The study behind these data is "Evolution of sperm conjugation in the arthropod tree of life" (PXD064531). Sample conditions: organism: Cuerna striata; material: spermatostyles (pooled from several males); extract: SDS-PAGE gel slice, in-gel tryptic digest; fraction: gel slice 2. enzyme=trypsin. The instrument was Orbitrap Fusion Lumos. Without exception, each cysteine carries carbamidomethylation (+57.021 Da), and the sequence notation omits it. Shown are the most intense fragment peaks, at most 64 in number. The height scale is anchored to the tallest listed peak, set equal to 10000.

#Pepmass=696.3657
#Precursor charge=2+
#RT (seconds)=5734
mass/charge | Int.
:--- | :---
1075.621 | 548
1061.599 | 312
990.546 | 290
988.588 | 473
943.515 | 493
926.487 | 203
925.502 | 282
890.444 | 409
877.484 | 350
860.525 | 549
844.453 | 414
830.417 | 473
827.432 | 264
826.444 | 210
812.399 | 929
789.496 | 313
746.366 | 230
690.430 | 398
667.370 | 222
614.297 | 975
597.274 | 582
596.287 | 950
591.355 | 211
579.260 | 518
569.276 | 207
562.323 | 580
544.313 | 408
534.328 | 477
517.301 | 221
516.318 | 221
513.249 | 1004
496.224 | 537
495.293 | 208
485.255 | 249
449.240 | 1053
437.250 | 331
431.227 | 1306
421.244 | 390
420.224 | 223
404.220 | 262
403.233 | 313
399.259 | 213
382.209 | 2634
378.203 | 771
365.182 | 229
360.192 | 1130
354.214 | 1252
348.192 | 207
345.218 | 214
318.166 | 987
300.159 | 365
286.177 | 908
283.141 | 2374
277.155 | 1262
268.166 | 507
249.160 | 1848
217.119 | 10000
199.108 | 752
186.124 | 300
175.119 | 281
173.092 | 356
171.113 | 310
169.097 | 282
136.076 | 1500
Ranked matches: {"YLTALPANVMTPT": 0.99}
Modifications: none | Molecular formula: C63H102N14O19S | Monoisotopic mass: 1390.7166 Da | Explained intensity: 73% | Backbone bonds with an ion: 7 of 12 | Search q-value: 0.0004 | Source protein: Cytosol aminopeptidase domain-containing protein (g.27273, A0A1B6GLC1) | Measured neutral mass: 1390.717 Da | Termini: one end was not made by the enzyme | Residues whose order the peaks leave open: Y1-L2, P6-N8, V9-M10, P12-T13
Peak assignments: [(217.119, "y2"), (318.166, "y3"), (830.417, "y8"), (277.155, "b2"), (378.203, "b3"), (449.240, "b4"), (562.323, "b5"), (844.453, "b8"), (199.108, "y2-18"), (300.159, "y3-18"), (812.399, "y8-18"), (360.192, "b3-18"), (431.227, "b4-18"), (544.313, "b5-18"), (826.444, "b8-18"), (827.432, "b8-17"), (249.160, "a2"), (421.244, "a4"), (534.328, "a5"), (169.097, "int. PA"), (173.092, "int. TA"), (268.166, "int. LTA-18"), (283.141, "int. PAN"), (286.177, "int. LTA"), (382.209, "int. PANV"), (399.259, "int. LTAL"), (513.249, "int. PANVM"), (614.297, "int. PANVMT"), (136.076, "Imm-Y")]